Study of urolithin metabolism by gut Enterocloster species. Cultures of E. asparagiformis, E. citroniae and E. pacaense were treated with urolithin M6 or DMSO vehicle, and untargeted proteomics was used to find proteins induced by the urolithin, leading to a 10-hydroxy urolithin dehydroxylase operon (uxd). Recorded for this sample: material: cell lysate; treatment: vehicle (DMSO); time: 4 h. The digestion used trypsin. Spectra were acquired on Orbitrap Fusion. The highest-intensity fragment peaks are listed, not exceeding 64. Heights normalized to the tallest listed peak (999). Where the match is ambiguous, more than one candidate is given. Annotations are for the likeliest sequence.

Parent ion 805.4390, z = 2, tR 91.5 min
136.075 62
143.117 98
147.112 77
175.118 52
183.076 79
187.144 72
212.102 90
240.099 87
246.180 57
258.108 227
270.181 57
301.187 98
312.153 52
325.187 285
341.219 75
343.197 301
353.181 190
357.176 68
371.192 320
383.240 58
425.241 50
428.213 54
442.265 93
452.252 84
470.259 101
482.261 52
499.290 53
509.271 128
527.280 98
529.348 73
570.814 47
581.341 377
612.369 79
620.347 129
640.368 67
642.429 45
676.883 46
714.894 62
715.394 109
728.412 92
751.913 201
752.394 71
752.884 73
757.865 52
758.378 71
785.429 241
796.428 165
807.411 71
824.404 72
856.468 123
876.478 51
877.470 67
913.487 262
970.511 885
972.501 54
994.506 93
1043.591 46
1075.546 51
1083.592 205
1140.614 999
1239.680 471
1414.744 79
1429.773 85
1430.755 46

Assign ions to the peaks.
147.112 y1 +K
246.180 y2 +V
383.240 y3 +H
581.341 y5 +PT
728.412 y6 +F
785.429 y7 +G
856.468 y8 +A
913.487 y9 +G
970.511 y10 +G
1083.592 y11 +L
1140.614 y12 +G
570.814 y12^2+
1239.680 y13 +V
620.347 y13^2+
676.883 y14^2+ +I
258.108 b3 +EAG
371.192 b4 +I
470.259 b5 +V
527.280 b6 +G
640.368 b7 +L
183.076 b2-H2O
240.099 b3-H2O
353.181 b4-H2O
452.252 b5-H2O
509.271 b6-H2O
343.197 a4
442.265 a5
499.290 a6
612.369 a7
796.428 p-H2O^2+
270.181 internal-GIV
341.219 internal-AGIV

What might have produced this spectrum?
EAGIVGLGGAGFPTHVK (99%)

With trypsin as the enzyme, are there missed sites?
Zero missed sites.

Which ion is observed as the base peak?
m/z 1140.614 is assigned as y12, that is, the last 12 residues (GLGGAGFPTHVK), charge 1+.

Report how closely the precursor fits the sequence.
Calculated m/z 805.4385 implies an error of +0.7 ppm.